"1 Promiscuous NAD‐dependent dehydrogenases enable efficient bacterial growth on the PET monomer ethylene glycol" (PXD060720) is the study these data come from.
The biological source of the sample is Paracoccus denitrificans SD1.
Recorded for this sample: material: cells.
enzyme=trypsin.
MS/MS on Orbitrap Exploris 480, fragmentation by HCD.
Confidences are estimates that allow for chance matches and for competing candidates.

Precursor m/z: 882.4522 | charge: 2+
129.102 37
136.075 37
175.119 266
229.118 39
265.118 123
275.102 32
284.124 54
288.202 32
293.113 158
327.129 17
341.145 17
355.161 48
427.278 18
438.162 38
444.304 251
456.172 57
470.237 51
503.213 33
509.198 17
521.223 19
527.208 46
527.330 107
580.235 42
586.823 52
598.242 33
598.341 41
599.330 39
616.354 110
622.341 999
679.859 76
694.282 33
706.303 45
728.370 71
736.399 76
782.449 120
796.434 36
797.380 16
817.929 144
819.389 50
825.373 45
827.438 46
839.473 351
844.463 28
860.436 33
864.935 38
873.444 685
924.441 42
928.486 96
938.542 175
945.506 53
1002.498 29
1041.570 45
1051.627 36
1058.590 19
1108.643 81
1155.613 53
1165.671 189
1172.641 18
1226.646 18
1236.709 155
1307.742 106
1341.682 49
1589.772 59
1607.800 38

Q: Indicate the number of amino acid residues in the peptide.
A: Its length is 15 residues.

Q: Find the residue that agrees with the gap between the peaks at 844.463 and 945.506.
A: The two peaks differ by 101.043; this matches threonine (T), residue mass 101.048.

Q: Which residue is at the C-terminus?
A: R (arginine).

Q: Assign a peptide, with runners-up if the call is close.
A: EYIDANLTVEGDLRR (firm)

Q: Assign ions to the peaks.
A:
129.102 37 ?
136.075 37 imm. Y
175.119 266 y1
229.118 39 ID internal
265.118 123 a2
275.102 32 b2-H2O
284.124 54 ?
288.202 32 ?
293.113 158 b2
327.129 17 ?
341.145 17 ?
355.161 48 ?
427.278 18 y3-NH3
438.162 38 ?
444.304 251 y3
456.172 57 ?
470.237 51 ?
503.213 33 b4-H2O
509.198 17 ?
521.223 19 b4
527.208 46 ?
527.330 107 ?
580.235 42 ?
586.823 52 y10++
598.242 33 ?
598.341 41 y5-H2O
599.330 39 y5-NH3
616.354 110 y5
622.341 999 y11++
679.859 76 y12++
694.282 33 ?
706.303 45 b6
728.370 71 y6-NH3
736.399 76 y13++
782.449 120 ?
796.434 36 ?
797.380 16 ?
817.929 144 y14++
819.389 50 b7
825.373 45 ?
827.438 46 y7-NH3
839.473 351 ?
844.463 28 y7
860.436 33 ?
864.935 38 ?
873.444 685 precursor-H2O++
924.441 42 ?
928.486 96 y8-NH3
938.542 175 ?
945.506 53 y8
1002.498 29 ?
1041.570 45 y9-NH3
1051.627 36 ?
1058.590 19 y9
1108.643 81 ?
1155.613 53 y10-NH3
1165.671 189 ?
1172.641 18 y10
1226.646 18 y11-NH3
1236.709 155 ?
1307.742 106 ?
1341.682 49 y12-NH3
1589.772 59 b14
1607.800 38 ?

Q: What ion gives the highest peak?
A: Ion: y11++. m/z: 622.341. Corresponds to the last 11 residues (ANLTVEGDLRR), charge 2+.

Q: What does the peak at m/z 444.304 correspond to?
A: The annotation at m/z 444.304 is y3, which stands for the last 3 residues (LRR), charge 1+.